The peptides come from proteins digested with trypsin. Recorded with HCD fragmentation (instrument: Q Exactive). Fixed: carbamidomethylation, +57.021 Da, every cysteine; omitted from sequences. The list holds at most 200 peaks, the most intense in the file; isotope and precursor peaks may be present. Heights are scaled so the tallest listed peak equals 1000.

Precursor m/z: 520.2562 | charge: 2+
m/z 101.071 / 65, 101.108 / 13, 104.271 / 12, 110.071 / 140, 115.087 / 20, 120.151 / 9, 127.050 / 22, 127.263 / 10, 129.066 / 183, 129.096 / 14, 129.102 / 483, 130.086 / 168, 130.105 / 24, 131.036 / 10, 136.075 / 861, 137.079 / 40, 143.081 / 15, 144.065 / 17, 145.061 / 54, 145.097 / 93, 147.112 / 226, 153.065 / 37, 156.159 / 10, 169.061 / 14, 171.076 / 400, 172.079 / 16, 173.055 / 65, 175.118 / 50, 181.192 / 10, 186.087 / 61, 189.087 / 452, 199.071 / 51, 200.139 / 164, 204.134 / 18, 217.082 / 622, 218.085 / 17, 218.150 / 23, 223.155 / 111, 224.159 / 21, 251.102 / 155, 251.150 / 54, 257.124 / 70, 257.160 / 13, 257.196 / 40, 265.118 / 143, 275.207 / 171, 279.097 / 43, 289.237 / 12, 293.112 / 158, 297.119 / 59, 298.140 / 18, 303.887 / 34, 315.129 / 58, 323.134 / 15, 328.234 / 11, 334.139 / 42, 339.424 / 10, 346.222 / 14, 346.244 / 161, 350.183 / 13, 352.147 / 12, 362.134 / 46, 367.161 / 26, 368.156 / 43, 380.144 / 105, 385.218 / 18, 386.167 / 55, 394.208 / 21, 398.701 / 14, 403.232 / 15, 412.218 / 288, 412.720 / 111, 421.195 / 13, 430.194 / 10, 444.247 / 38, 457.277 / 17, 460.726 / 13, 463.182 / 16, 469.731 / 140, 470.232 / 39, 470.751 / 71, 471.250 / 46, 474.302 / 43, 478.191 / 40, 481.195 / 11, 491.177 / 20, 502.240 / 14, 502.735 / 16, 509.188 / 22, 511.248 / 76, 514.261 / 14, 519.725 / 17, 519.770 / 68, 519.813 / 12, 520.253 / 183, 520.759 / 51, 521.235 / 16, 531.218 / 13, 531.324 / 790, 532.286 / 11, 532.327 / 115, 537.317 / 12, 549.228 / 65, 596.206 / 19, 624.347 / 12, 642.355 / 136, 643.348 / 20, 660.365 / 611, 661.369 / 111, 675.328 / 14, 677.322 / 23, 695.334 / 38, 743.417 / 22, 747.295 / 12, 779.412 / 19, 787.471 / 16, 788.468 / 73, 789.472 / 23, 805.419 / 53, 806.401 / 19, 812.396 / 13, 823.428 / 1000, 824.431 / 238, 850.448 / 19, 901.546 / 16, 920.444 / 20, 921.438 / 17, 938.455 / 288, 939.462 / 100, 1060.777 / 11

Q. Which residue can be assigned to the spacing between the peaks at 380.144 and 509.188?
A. The gap is 129.044, which matches glutamate (E), residue mass 129.043.

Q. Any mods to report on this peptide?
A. None to report.

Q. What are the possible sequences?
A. TDYEGQAKK
Assignment confidence: almost certain, 99%
Alternatives: -

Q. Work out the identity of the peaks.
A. imm(Q) at 101.071 | imm(K) at 101.108 | y1-H2O at 129.102 | y1-NH3 at 130.086 | y1-H2O M+1 at 130.105 | imm(Y) at 136.075 | imm(Y) M+1 at 137.079 | y1 at 147.112 | int(GQ) at 186.087 | a2 at 189.087 | b2-H2O at 199.071 | int(AK) at 200.139 | b2 at 217.082 | b2 M+1 at 218.085 | int(DY-CO) at 251.102 | int(GQA) at 257.124 | y2-H2O at 257.196 | int(YE-CO) at 265.118 | y2 at 275.207 | int(DY) at 279.097 | int(YE) at 293.112 | int(EGQ-H2O) at 297.119 | int(EGQ) at 315.129 | y3-H2O at 328.234 | y3 at 346.244 | a3 at 352.147 | b3-H2O at 362.134 | b3 at 380.144 | int(GQAK) at 385.218 | int(EGQA) at 386.167 | y7 2+ at 412.218 | y7 2+ M+1 at 412.720 | y4-NH3 at 457.277 | y8-H2O 2+ at 460.726 | y8 2+ at 469.731 | y8 2+ M+1 at 470.232 | y4 at 474.302 | int(YEGQ) at 478.191 | a4 at 481.195 | b4-H2O at 491.177 | b4 at 509.188 | precursor-H2O 2+ at 511.248 | precursor 2+ at 520.253 | precursor 2+ M+1 at 520.759 | y5 at 531.324 | y5 M+1 at 532.327 | y6-H2O at 642.355 | y6 at 660.365 | y6 M+1 at 661.369 | b7-H2O at 747.295 | y7-H2O at 805.419 | y7-NH3 at 806.401 | y7 at 823.428 | y7 M+1 at 824.431 | y8-H2O at 920.444 | y8 at 938.455 | y8 M+1 at 939.462

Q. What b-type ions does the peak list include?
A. b2, b3 and b4.

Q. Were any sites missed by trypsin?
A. 1 in total, after K8.

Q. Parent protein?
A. Acylglycerol kinase, mitochondrial (AGK, Q53H12), residues 100 to 108.